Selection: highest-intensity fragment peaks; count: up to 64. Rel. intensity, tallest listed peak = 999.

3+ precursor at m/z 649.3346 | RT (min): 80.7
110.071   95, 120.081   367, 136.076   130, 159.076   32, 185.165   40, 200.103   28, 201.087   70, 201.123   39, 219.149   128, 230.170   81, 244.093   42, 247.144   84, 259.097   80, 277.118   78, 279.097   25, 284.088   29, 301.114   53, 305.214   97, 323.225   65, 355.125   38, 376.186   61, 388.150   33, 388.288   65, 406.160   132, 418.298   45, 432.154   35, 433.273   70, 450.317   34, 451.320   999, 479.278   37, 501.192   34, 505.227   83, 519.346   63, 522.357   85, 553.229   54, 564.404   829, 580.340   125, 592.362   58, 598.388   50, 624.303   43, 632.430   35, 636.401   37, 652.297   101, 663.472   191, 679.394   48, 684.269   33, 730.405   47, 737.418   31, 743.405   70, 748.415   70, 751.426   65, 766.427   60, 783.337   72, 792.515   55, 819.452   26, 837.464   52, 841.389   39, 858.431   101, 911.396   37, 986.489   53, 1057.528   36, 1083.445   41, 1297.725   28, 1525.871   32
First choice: VFEEFMQGDAEVLK(tmtpro)
Conf.: confident
Modified residues: a TMTpro tag on K14 | Formula: C82[13C]7H137N17[15N]2O27S | Calculated monoisotopic mass: 1944.9828 Da | Matched intensity: 62% | Backbone bonds with an ion: 11 of 13 | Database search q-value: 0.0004 | Protein match: Inositol-trisphosphate 3-kinase A (Itpka, P17105) | Protein positions: 356-369 | Protein's organism: Rattus norvegicus | Neutral mass: 1944.982 Da | Stretches of unproven order: V1-F2, G8-D9
Fragment matches: 451.320 [y1+]; 564.404 [y2+]; 663.472 [y3+]; 792.515 [y4+]; 247.144 [b2+]; 376.186 [b3+]; 505.227 [b4+]; 652.297 [b5+]; 783.337 [b6+]; 911.396 [b7+]; 1083.445 [b9+]; 219.149 [a2+]; 624.303 [a5+]; 201.087 [AE internal]; 244.093 [GDA internal]; 277.118 [FE internal]; 301.114 [QGD internal]; 388.150 [FEE-H2O internal]; 406.160 [FEE internal]; 432.154 [MQGD internal]; 553.229 [FEEF internal]; 120.081 [Imm-F]; 305.214 [cleaved tag]

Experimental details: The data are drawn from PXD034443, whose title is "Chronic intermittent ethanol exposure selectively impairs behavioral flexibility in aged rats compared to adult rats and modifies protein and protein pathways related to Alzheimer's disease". organism=Rattus norvegicus. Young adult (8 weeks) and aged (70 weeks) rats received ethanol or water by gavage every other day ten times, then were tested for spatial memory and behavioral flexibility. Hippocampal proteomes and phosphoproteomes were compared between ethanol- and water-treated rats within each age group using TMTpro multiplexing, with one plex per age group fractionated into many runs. Sample conditions: material: hippocampus; time: young adult (8 weeks old at start); tmt mix: ethanol gavage and water gavage rats; fraction: 17. Proteolysis was carried out with trypsin. For these measurements the instrument was Q Exactive HF.